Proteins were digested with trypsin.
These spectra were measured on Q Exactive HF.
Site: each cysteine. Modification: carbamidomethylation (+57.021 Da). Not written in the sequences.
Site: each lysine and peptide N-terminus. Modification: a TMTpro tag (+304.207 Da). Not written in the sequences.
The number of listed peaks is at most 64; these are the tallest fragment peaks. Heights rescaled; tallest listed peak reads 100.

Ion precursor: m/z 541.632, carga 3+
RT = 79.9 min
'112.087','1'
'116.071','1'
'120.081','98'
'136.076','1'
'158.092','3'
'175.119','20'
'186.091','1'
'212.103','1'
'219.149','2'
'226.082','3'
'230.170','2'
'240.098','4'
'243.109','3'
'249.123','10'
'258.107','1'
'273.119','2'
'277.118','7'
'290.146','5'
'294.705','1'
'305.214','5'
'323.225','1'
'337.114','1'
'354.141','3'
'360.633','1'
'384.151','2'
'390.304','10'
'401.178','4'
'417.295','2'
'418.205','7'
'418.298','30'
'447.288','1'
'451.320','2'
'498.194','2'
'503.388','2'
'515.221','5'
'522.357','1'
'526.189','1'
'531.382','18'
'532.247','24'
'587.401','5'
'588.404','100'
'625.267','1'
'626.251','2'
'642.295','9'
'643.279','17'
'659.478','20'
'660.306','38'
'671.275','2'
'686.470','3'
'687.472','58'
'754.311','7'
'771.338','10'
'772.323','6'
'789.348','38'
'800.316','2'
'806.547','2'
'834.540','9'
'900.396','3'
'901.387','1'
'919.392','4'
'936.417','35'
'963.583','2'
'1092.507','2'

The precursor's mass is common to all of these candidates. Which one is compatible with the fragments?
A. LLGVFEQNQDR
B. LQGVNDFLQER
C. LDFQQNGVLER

A - LLGVFEQNQDR. Matched b and y ions stand at 14 for A, 2 for B and 2 for C.

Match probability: 99%
Annotated peaks: Imm-R-NH3 at 112.09, Imm-F at 120.08, y1-NH3 at 158.09, y1 at 175.12, int. EQ-H2O at 240.10, int. QN at 243.11, int. FE-CO at 249.12, int. EQ at 258.11, y2-NH3 at 273.12, int. FE at 277.12, y2 at 290.15, whole tag at 305.21, a1 at 390.30, y3-NH3 at 401.18, y3 at 418.21, b1 at 418.30, a2 at 503.39, y4-NH3 at 515.22, b2 at 531.38, y4 at 532.25, b3 at 588.40, y5-H2O at 642.30, y5-NH3 at 643.28, a4 at 659.48, y5 at 660.31, b4 at 687.47, y6-H2O at 771.34, y6-NH3 at 772.32, y6 at 789.35, a5 at 806.55, b5 at 834.54, y7-NH3 at 919.39, y7 at 936.42, b6 at 963.58, y9 at 1092.51